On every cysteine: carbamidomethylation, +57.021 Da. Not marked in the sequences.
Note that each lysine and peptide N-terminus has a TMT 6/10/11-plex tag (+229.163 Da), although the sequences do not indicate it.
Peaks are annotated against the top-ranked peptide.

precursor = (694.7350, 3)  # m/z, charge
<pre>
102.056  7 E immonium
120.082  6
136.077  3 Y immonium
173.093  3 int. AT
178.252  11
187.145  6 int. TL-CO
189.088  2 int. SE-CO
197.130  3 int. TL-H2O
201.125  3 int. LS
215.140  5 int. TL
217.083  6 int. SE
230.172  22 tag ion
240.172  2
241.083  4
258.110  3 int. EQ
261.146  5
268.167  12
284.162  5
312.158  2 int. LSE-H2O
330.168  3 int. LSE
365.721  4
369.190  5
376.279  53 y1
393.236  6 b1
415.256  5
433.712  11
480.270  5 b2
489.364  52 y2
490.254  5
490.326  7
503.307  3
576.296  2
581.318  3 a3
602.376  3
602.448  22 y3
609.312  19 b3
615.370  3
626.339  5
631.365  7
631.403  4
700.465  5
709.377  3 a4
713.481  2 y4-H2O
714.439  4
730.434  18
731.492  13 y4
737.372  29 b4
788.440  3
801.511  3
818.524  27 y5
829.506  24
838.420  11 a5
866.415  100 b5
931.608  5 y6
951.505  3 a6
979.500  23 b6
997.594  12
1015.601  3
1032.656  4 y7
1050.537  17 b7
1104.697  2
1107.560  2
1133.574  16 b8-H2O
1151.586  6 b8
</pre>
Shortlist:
- YSEQEIATLSEILK, 99%
Elemental formula: C88[13C]8H158N18[15N]2O30
Monoisotopic mass: 2081.1662 Da
Error: +8.2 ppm
Share of listed intensity explained: 73%
Bond coverage: 13 of 13
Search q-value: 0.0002
Protein: Amidohydrolase (Dhaf_2941, B8FYP1)
Residues: 293-306
Organism: Desulfitobacterium hafniense
Measured neutral mass: 2081.183 Da
Stretches of unproven order: none

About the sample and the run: The material is from Desulfitobacterium hafniense DCB-2. Sample details: strain: DCB-2; material: cells; extract: OFF-Gel peptide fraction; fraction: 01. The proteins had been digested by trypsin. Tandem mass spectra were obtained on Orbitrap Fusion Lumos by means of HCD fragmentation.